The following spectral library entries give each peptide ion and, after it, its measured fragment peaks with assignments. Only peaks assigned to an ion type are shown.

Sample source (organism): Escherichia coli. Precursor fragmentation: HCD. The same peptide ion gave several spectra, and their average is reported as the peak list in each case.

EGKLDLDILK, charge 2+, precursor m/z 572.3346
> [84.045] 6 imm E-H2O
> [84.082] 15 imm K-NH3
> [86.097] 100 imm L/I
> [102.056] 10 a1
> [129.103] 43 y1-H2O
> [130.087] 10 y1-NH3
> [147.113] 21 y1
> [260.197] 11 y2
> [373.283] 4 y3
> [410.240] 3 b4-H2O
> [507.815] 4 y9²⁺
> [525.266] 4 b5-H2O
> [563.335] 12 precursor-H2O²⁺
> [716.422] 7 y6
> [753.377] 6 b7-H2O
> [771.389] 4 b7
> [829.500] 8 y7
> [866.453] 4 b8-H2O
ID confidence: 0.99

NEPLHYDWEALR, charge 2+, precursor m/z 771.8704
> [110.072] 17 imm H
> [136.075] 4 imm Y
> [175.119] 7 y1
> [216.099] 11 a2
> [244.093] 7 b2
> [341.146] 4 b3
> [359.240] 4 y3
> [395.193] 100 y6²⁺
> [545.262] 21 y8²⁺
> [650.329] 15 y10²⁺
> [674.367] 10 y5
> [675.360] 5 y5 M+1
> [705.845] 4 y11-H2O²⁺
> [789.396] 9 y6
> [952.452] 27 y7
> [1089.506] 14 y8
> [1299.645] 8 y10
ID confidence: 0.99

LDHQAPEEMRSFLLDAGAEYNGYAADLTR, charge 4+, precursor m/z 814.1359
> [244.129] 33 y4-NH3²⁺
> [389.251] 28 y3
> [494.234] 37 b4
> [504.276] 20 y4
> [565.273] 43 b5
> [575.315] 52 y5
> [646.351] 100 y6
> [721.335] 21 b12²⁺
> [777.875] 29 b13²⁺
> [778.380] 44 b13²⁺ M+1
> [809.415] 36 y7
> [866.439] 67 y8
> [891.930] 36 b15²⁺
> [892.425] 50 b15²⁺ M+1
> [927.458] 24 b16²⁺
> [947.446] 18 b17-NH3²⁺
> [955.968] 59 b17²⁺
> [963.462] 18 y26³⁺
> [980.479] 61 y9
> [991.481] 41 b18²⁺
> [1056.005] 51 b19²⁺
> [1126.517] 29 y10-NH3
> [1143.542] 33 y10
ID confidence: 0.99